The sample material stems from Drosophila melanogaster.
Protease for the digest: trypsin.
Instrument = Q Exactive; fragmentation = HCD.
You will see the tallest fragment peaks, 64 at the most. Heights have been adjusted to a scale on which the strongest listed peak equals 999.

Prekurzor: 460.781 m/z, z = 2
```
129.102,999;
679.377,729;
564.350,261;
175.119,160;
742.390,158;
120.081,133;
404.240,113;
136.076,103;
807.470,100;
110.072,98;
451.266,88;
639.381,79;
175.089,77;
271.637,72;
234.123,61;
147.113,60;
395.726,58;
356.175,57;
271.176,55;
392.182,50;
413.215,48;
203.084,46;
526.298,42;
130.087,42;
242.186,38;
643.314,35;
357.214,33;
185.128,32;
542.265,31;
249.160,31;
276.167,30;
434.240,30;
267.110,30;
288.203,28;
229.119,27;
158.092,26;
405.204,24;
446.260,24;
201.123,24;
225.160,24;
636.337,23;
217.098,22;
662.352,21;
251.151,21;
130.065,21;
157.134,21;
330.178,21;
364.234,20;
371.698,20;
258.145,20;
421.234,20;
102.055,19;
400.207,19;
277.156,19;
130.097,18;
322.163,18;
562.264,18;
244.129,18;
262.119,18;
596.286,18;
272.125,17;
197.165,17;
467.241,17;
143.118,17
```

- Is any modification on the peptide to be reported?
  No modification to report.

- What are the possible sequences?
  LKDLYIR
Chance of being right: 0.99
Also possible: nothing close

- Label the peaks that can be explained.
  * 136.076 = immonium Y
* 158.092 = y1-NH3
* 175.119 = y1
* 201.123 = internal-DL-CO
* 225.160 = b2-NH3
* 229.119 = internal-DL
* 242.186 = b2
* 244.129 = internal-KD
* 249.160 = internal-LY-CO
* 271.176 = y2-NH3
* 277.156 = internal-LY
* 288.203 = y2
* 357.214 = b3
* 392.182 = internal-DLY
* 395.726 = y6-NH3²⁺
* 404.240 = y6²⁺
* 434.240 = y3-NH3
* 451.266 = y3
* 564.350 = y4
* 662.352 = y5-NH3
* 679.377 = y5
* 807.470 = y6